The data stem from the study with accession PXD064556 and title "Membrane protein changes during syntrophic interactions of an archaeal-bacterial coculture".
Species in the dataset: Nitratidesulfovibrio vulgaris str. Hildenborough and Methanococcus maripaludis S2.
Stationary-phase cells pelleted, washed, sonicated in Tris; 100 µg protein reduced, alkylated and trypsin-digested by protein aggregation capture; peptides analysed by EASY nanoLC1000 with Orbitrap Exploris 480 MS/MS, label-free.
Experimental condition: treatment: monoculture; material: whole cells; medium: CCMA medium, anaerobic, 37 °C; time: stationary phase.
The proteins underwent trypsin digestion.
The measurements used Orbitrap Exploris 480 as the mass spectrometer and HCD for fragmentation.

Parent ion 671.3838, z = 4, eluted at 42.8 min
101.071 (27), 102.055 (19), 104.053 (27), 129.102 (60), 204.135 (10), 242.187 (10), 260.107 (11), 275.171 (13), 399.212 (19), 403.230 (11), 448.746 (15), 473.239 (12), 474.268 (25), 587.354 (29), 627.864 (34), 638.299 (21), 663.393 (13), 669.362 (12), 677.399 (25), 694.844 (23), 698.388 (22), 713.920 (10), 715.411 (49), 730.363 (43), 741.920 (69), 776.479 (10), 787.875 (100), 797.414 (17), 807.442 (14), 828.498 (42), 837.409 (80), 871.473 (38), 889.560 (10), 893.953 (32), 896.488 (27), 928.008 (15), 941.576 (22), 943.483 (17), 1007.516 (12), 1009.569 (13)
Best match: IKLAKPQFAEQVEMQLIQLAQAGK (confident)
Modified residues: none; Share of listed intensity explained: 54%; Cleavages seen: 13 of 23; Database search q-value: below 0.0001; Protein: DNA-binding protein MMP0157 (MMP0157, Q6M0W1); Residues: 63-86; Precursor neutral mass: 2681.506 Da
Peak assignments: immonium Q = 101.071; immonium E = 102.055; immonium M = 104.053; y1-H2O = 129.102; y2 = 204.135; b2 = 242.187; int(MQ) = 260.107; y3 = 275.171; y4 = 403.230; y5 = 474.268; y6 = 587.354; b11²⁺ = 627.864; b12²⁺ = 677.399; y7-NH3 = 698.388; y7 = 715.411; b13²⁺ = 741.920; b14²⁺ = 807.442; y8 = 828.498; b15²⁺ = 871.473; b16²⁺ = 928.008; y9 = 941.576
Probable second peptide in the scan: TKENPVQVLVDALENSGPREETTR (4+, m/z 671.35): b4 = 473.239; b6 = 669.362; b7 = 797.414; b8 = 896.488; b9 = 1009.569